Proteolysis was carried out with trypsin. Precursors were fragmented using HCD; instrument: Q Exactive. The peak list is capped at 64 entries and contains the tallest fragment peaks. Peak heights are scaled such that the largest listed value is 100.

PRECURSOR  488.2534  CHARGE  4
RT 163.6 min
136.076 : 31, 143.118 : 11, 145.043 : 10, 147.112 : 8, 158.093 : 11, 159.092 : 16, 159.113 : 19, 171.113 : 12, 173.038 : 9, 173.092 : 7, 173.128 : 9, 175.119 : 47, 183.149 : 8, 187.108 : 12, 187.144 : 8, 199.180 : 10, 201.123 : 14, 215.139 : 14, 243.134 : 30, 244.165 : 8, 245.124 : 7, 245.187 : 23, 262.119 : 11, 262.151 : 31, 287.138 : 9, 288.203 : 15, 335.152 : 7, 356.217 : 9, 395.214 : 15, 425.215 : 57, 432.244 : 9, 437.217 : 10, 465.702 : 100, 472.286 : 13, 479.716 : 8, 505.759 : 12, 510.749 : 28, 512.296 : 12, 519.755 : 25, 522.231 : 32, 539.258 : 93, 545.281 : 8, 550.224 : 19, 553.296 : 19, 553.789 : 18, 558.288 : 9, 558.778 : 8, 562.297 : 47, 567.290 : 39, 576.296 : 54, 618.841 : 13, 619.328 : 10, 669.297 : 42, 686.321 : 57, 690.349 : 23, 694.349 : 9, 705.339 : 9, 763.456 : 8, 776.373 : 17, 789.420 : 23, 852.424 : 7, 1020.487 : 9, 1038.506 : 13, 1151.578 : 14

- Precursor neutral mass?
  Using (m/z − 1.00728) × 4, the mass is 1948.984 Da.

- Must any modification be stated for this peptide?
  No.

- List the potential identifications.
  IGEHKEWGTLIFNYSR (firm, 99%)

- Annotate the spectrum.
  136.076 immonium Y
143.118 a2+
158.093 y1-NH3+
159.092 immonium W
171.113 b2+
175.119 y1+
187.144 TL-CO internal
215.139 TL internal
245.124 y2-NH3+
262.119 FN internal
262.151 y2+
335.152 y5-NH3++
425.215 y3+
437.217 b4+
510.749 b9-H2O++
519.755 b9++
522.231 y4-NH3+
539.258 y4+
567.290 b10-H2O++
576.296 b10++
669.297 y5-NH3+
686.321 y5+
694.349 b6+
1020.487 b9-H2O+
1038.506 b9+
1151.578 b10+

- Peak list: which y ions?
  y1, y2, y3, y4 and y5.